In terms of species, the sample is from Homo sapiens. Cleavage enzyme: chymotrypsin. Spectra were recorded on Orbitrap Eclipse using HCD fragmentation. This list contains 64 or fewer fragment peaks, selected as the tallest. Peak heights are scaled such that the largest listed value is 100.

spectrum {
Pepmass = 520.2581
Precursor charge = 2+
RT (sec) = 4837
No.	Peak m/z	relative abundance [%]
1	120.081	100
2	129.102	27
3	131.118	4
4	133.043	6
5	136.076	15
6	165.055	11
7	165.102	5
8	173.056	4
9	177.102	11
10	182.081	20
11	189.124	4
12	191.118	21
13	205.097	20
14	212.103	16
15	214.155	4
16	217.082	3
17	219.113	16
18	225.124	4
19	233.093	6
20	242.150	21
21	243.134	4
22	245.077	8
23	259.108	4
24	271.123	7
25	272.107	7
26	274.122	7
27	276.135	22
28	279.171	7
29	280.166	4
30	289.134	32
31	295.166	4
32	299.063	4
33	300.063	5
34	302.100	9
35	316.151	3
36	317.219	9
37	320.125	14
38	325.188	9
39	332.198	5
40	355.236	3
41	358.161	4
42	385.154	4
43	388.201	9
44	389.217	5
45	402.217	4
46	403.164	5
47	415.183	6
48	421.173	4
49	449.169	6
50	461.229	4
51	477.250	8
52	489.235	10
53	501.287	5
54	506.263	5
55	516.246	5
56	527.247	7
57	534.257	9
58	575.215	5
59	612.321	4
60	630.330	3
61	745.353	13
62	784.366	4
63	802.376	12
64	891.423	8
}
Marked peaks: immonium F 120.081 | immonium Y 136.076 | y1 182.081 | a2 191.118 | b2 219.113 | y2 295.166 | int(ISD) 316.151 | int(PNL) 325.188 | b3 332.198 | y4-NH3 489.235 | y4 506.263 | b5-H2O 516.246 | b5 534.257 | b7 745.353
Best hit: AFISDPNLY
Confidence in the match: very strong
Chemical formula: C49H70N10O15 | Monoisotopic mass: 1038.5022 Da | Intensity explained: 37% | Backbone bonds with an ion: 5 of 8 | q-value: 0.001 | Protein match: Myeloid-associated differentiation marker (MYADM, Q96S97) | Location: 189-197 | Protein's organism: Homo sapiens | Precursor neutral mass: 1038.502 Da | Order taken from the database: A1-F2, S4-D5, P6-N7